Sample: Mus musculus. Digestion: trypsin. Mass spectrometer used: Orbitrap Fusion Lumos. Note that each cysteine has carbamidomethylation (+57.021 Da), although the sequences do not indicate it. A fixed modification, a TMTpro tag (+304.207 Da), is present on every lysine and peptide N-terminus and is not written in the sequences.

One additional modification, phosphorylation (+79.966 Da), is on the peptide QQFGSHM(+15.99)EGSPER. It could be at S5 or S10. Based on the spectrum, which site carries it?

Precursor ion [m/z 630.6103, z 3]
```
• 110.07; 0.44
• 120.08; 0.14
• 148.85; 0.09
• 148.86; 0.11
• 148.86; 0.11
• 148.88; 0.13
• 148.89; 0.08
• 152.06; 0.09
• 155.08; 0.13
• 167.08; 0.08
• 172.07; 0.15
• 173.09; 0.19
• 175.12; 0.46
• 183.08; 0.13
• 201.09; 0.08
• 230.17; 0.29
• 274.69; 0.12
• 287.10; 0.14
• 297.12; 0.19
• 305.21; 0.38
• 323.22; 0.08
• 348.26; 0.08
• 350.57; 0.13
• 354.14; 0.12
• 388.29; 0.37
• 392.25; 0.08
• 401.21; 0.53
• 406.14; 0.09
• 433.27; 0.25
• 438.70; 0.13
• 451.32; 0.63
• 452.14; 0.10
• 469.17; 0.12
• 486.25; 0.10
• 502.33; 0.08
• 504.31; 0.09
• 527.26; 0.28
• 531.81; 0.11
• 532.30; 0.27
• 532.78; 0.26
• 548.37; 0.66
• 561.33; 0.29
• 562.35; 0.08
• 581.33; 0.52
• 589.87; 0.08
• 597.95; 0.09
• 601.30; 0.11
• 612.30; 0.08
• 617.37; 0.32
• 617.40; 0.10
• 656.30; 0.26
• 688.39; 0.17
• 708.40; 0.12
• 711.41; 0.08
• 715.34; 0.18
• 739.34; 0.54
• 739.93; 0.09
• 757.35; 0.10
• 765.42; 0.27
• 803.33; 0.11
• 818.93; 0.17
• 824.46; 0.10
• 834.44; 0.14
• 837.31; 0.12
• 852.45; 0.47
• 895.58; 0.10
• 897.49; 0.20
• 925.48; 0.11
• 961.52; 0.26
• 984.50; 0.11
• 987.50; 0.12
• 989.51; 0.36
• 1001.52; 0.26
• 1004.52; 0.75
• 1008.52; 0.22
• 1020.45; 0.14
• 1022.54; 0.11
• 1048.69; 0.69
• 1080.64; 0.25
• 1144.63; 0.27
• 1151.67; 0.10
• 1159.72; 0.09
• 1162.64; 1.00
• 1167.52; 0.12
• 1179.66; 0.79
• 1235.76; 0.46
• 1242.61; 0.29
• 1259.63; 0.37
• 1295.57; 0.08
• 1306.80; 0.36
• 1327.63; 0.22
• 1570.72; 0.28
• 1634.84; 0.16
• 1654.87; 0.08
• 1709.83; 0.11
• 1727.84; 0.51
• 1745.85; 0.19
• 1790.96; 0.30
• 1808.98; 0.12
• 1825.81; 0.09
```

S10 bears the modification, and the peptide is QQFGSHM(+15.99)EGS(+79.97)PER. Ion evidence (b5 at 852.45 and b6 at 989.51) fits S10, not S5.

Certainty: 0.99
Peak assignments:
| m/z | ion |
|---|---|
| 401.21 | y3 |
| 852.45 | b5 |
| 175.12 | y1 |
| 110.07 | imm(H) |
| 305.21 | whole tag |
| 989.51 | b6 |
| 561.33 | b2 |
| 527.26 | y5-H3PO4 |
| 765.42 | b4 |
| 961.52 | a6 |
| 656.30 | y6-H3PO4 |
| 433.27 | b1 |
| 120.08 | imm(F) |
| 834.44 | b5-H2O |
| 708.40 | b3 |
| 837.31 | y7-CH4SO |
| 803.33 | y7-H3PO4 |
| 824.46 | a5 |
| 486.25 | b6-H2O^2+ |
| 597.95 | prec-H3PO4^3+ |